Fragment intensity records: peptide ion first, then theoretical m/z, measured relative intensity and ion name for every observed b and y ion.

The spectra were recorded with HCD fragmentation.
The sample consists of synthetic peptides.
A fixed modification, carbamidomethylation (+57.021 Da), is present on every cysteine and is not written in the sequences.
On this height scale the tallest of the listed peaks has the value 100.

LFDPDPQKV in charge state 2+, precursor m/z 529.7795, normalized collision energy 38
> 118.086/3 "y1"
> 246.181/44 "y2"
> 261.160/21 "b2"
> 342.190/5 "y6 2+"
> 374.240/6 "y3"
> 376.187/10 "b3"
> 471.293/100 "y4"
> 586.320/7 "y5"
> 683.372/45 "y6"
> 798.399/11 "y7"
> 945.468/4 "y8"

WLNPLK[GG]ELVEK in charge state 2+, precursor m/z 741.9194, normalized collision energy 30
> 147.113/10 "y1"
> 276.155/15 "y2"
> 300.171/52 "b2"
> 375.224/9 "y3"
> 414.214/32 "b3"
> 486.790/4 "y7 2+"
> 488.308/8 "y4"
> 511.266/1 "b4"
> 535.316/37 "y8 2+"
> 592.338/31 "y9 2+"
> 617.350/15 "y5"
> 624.350/2 "b5"
> 648.880/3 "y10 2+"
> 859.488/15 "y6"
> 866.488/2 "b6"
> 972.572/8 "y7"
> 1069.625/100 "y8"
> 1108.615/2 "b8"
> 1183.668/66 "y9"
> 1207.683/2 "b9"
> 1296.752/6 "y10"

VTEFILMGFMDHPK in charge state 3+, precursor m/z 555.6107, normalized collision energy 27
> 147.113/2 "y1"
> 201.123/31 "b2"
> 244.166/22 "y2"
> 314.150/3 "y5 2+"
> 330.166/4 "b3"
> 381.224/12 "y3"
> 387.684/6 "y6 2+"
> 416.195/7 "y7 2+"
> 477.234/9 "b4"
> 481.715/16 "y8 2+"
> 496.251/11 "y4"
> 538.257/11 "y9 2+"
> 590.318/14 "b5"
> 594.799/12 "y10 2+"
> 627.292/29 "y5"
> 668.333/21 "y11 2+"
> 703.403/11 "b6"
> 732.854/38 "y12 2+"
> 774.360/21 "y6"
> 783.378/43 "y13 2+"
> 831.382/100 "y7"
> 891.464/2 "b8"
> 962.422/59 "y8"
> 1075.506/44 "y9"
> 1188.590/9 "y10"
> 1335.659/4 "y11"

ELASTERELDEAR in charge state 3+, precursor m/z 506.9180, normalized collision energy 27
> 175.119/2 "y1"
> 243.134/7 "b2"
> 246.156/10 "y2"
> 375.199/10 "y3"
> 444.730/7 "y7 2+"
> 490.226/13 "y4"
> 509.252/20 "y8 2+"
> 559.775/56 "y9 2+"
> 603.291/93 "y10 2+"
> 638.810/100 "y11 2+"
> 695.352/3 "y12 2+"
> 732.352/1 "y6"

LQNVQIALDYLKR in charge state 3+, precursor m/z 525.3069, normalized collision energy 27
> 175.119/7 "y1"
> 242.150/39 "b2"
> 303.214/5 "y2"
> 356.193/6 "b3"
> 404.240/5 "y6 2+"
> 439.758/8 "y7 2+"
> 455.261/7 "b4"
> 496.300/5 "y8 2+"
> 560.330/17 "y9 2+"
> 579.361/8 "y4"
> 583.320/8 "b5"
> 609.864/17 "y10 2+"
> 666.885/100 "y11 2+"
> 694.388/13 "y5"
> 730.915/25 "y12 2+"
> 807.472/15 "y6"
> 878.509/18 "y7"
> 991.594/11 "y8"
> 1119.652/6 "y9"